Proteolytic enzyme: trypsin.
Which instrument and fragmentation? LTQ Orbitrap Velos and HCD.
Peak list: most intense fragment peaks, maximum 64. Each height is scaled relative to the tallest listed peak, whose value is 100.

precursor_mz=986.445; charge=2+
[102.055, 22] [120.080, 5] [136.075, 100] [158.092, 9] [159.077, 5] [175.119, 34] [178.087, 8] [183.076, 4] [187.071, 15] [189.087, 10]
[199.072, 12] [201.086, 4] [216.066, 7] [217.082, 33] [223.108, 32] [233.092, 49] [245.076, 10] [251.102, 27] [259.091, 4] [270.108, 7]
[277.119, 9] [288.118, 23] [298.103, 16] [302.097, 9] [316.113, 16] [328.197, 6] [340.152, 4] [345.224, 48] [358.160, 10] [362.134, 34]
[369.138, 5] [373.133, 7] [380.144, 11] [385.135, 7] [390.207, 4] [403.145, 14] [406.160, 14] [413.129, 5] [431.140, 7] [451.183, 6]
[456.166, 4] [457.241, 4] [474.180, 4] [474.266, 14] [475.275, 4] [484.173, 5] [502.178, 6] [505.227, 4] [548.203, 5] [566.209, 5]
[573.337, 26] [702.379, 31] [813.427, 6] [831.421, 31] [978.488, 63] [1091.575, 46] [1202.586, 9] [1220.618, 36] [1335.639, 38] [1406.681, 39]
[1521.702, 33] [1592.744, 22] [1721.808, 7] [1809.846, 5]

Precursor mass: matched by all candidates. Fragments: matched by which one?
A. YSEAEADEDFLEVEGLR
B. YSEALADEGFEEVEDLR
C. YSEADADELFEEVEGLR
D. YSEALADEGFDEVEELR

The answer is C. How many b and y ions match? 11 for A, 7 for B, 17 for C and 7 for D.

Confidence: high
Peaks accounted for: 175.12 = y1 | 345.22 = y3 | 474.27 = y4 | 573.34 = y5 | 702.38 = y6 | 831.42 = y7 | 978.49 = y8 | 1091.58 = y9 | 1220.62 = y10 | 1335.64 = y11 | 1406.68 = y12 | 1521.70 = y13 | 1592.74 = y14 | 251.10 = b2 | 380.14 = b3 | 451.18 = b4 | 566.21 = b5 | 158.09 = y1-NH3 | 328.20 = y3-NH3 | 457.24 = y4-NH3 | 233.09 = b2-H2O | 362.13 = b3-H2O | 548.20 = b5-H2O | 223.11 = a2 | 159.08 = internal AD-CO | 183.08 = internal EA-H2O | 187.07 = internal AD | 189.09 = internal SE-CO | 199.07 = internal SE-H2O | 201.09 = internal EA | 217.08 = internal SE | 245.08 = internal DE | 259.09 = internal EE | 270.11 = internal SEA-H2O | 277.12 = internal FE | 288.12 = internal SEA | 298.10 = internal EAD-H2O | 302.10 = internal DAD | 316.11 = internal EAD | 340.15 = internal DEL-H2O | 358.16 = internal DEL | 373.13 = internal ADAD | 403.15 = internal SEAD | 406.16 = internal FEE | 431.14 = internal DADE | 505.23 = internal DELF | 102.06 = Imm-E | 120.08 = Imm-F | 136.08 = Imm-Y